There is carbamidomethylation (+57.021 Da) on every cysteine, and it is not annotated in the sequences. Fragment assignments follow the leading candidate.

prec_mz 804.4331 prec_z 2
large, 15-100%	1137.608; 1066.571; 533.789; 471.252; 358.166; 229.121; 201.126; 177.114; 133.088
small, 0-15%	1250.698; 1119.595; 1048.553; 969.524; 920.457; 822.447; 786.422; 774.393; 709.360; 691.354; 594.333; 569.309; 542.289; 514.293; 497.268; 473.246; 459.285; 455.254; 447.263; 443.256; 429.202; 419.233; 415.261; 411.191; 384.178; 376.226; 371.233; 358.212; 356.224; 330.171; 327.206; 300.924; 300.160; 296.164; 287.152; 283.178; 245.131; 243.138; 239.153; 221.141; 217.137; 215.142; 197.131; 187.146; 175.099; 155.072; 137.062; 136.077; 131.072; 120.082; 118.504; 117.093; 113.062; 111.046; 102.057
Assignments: 376.23 (y3), 447.26 (y4), 594.33 (y5), 709.36 (y6), 822.45 (y7), 969.52 (y8), 1066.57 (y9), 533.79 (y9++), 1137.61 (y10), 569.31 (y10++), 1250.70 (y11), 229.12 (b2), 358.17 (b3), 471.25 (b4), 542.29 (b5), 358.21 (y3-H2O), 691.35 (y6-H2O), 1048.55 (y9-H2O), 1119.60 (y10-H2O), 201.13 (a2), 330.17 (a3), 443.26 (a4), 514.29 (a5), 215.14 (internal-LE-CO), 217.14 (internal-PF-CO), 243.14 (internal-LE), 245.13 (internal-PF), 356.22 (internal-LEI), 473.25 (internal-PFID), 102.06 (immonium E), 120.08 (immonium F)
Sequences that fit: {"DLEIAPFIDFATQK": "confident, 99%"}
Modified residues: none | Calculated monoisotopic mass: 1606.8243 Da | Mass error: +17.0 ppm | Source protein: Transglutaminase family protein (RAK27_00225, A0AAW9JTR6) | Stretches of unproven order: D1-L2, T12-K14

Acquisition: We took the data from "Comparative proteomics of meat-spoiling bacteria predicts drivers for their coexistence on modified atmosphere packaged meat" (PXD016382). Conditions of this sample: material: bacterial cells; medium: meat simulation medium; time: exponential growth phase. Digest: trypsin. Fragment spectra were generated by HCD and measured on Q Exactive HF-X.